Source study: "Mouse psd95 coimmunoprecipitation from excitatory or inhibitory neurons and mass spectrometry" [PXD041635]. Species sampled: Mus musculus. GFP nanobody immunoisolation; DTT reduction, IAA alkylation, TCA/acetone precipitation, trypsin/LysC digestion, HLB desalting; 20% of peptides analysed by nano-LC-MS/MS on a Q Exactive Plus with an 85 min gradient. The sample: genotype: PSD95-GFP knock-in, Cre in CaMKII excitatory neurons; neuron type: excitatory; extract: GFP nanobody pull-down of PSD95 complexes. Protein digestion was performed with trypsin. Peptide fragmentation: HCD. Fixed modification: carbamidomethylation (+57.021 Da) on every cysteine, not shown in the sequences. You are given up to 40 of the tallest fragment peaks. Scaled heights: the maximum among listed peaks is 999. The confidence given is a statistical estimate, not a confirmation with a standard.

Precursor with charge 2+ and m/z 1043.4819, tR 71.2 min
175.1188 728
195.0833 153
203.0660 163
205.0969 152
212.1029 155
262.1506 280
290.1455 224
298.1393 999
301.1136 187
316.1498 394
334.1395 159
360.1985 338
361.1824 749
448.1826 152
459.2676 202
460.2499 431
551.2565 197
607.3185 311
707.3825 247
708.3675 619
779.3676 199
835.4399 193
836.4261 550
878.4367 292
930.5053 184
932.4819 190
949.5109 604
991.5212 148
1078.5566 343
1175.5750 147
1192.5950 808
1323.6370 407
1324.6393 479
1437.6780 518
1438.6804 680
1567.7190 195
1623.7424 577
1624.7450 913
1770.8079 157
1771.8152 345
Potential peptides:
#1 DSIFGENMNELQTFVAN(+0.98)R	secure
Modifications: deamidation on N17
Formula: C89H136N24O32S
Mass error: +0.9 ppm
Protein's organism: Mus musculus
Interpreted peaks: b3-H2O+ 298.1393 | y14+ iso1 1624.7450 | y10+ 1192.5950 | y3+ 361.1824 | y1+ 175.1188 | y12+ iso1 1438.6804 | y6+ 708.3675 | y8+ 949.5109 | y14+ 1623.7424 | y7+ 836.4261 | y12+ 1437.6780 | y11+ iso1 1324.6393 | y4+ 460.2499 | y11+ 1323.6370 | b3+ 316.1498 | y9+ 1078.5566 | y5+ 607.3185 | y2+ 290.1455 | y8-NH3+ 932.4819 | internal-GEN 301.1136 | b2+ 203.0660 | internal-FGE 334.1395 | y15+ 1770.8079 | internal-FG 205.0969 | internal-FGEN 448.1826 | y10-NH3+ 1175.5750